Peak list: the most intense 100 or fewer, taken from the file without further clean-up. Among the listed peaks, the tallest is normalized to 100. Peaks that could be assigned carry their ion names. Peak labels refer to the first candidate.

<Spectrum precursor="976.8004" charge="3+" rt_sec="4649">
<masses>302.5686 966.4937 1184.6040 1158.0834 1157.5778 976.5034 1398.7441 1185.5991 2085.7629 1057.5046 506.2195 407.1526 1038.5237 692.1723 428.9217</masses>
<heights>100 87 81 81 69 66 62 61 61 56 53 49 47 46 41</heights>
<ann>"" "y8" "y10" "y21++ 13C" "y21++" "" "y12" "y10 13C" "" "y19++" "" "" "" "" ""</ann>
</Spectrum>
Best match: EPEC(cam)VSLAWSADGQTLFAGYTDNKIR
Confidence: tentative
Measured neutral mass: 2927.379 Da

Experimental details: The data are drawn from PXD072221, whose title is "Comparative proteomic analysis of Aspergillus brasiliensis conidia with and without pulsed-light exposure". Organism(s): Aspergillus brasiliensis CBS 101740. Proteins briefly migrated in SDS-PAGE, excised as a single band, cysteines alkylated, trypsin digested; label-free LC-MS/MS on a Q Exactive HF. The sample: strain: CBS 101740; material: conidia; treatment: pulsed light; dose: 1.24 J/cm2. Protein digestion was performed with trypsin. Instrument | Q Exactive HF.